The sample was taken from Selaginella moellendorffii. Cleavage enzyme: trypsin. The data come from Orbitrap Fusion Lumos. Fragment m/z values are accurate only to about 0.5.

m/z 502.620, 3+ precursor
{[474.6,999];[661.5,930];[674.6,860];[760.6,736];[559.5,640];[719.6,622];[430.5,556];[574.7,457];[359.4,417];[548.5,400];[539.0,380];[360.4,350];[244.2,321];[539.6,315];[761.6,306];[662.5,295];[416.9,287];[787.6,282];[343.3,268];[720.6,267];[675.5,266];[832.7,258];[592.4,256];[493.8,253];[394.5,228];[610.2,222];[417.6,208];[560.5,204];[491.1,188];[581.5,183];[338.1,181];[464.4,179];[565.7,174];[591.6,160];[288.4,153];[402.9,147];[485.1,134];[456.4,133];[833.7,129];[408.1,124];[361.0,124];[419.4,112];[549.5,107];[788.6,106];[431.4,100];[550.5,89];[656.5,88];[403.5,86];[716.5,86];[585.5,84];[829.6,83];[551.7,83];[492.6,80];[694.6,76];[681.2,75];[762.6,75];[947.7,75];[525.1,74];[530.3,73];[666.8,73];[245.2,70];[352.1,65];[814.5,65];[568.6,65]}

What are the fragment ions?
{"y2 +LR": 288.4, "y3 +A": 359.4, "y4 +A": 430.5, "y5 +E": 559.5, "y6 +D": 674.6, "y6++": 338.1, "y7 +I": 787.6, "y7++": 394.5, "b6": 591.6, "b7 +Q": 719.6, "b8 +I": 832.7, "b8++": 416.9, "b9 +D": 947.7, "b9++": 474.6, "b10++ +E": 539.0, "b11++ +A": 574.7, "b12++ +A": 610.2, "b13++ +L": 666.8, "y6-H2O": 656.5, "b8-H2O++": 408.1, "y4 isotope": 431.4, "y5 isotope": 560.5, "y6 isotope": 675.5, "b7 isotope": 720.6, "y7 isotope": 788.6, "b8 isotope": 833.7}

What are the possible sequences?
AGIHVIQIDEAALR (high)